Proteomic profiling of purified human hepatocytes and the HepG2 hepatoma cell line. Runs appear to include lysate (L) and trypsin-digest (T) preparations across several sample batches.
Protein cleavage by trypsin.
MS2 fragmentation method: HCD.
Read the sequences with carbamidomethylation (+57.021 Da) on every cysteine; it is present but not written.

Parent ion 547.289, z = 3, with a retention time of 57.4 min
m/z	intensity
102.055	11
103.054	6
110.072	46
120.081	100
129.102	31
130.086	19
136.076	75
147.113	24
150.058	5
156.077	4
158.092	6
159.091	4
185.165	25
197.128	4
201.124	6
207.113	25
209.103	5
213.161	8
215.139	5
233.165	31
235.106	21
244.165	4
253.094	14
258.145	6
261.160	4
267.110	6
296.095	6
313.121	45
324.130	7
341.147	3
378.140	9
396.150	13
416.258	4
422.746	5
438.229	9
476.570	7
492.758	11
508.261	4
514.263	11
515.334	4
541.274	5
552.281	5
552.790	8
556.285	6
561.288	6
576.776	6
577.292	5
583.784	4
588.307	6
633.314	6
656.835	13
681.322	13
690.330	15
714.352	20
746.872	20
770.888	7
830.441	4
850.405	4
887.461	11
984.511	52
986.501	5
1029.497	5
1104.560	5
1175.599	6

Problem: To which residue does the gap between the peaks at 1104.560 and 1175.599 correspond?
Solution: For a gap of 71.039, the match is alanine (A), with residue mass 71.037.

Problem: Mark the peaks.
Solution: 102.055 imm(E), 110.072 imm(H), 129.102 y1-H2O, 130.086 y1-NH3, 147.113 y1, 185.165 a2, 213.161 b2, 258.145 y2-H2O, 324.130 internal-DHA, 422.746 y7(2+), 438.229 y11(3+), 476.570 y12(3+), 514.263 y13(3+), 541.274 prec-H2O(3+), 552.790 y9(2+), 576.776 b10(2+), 588.307 y10(2+), 633.314 b11(2+), 656.835 y11(2+), 714.352 y12(2+), 770.888 y13(2+), 1104.560 y9, 1175.599 y10

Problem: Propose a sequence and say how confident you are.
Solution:
#1 VLDHAMEAERLVEK: confident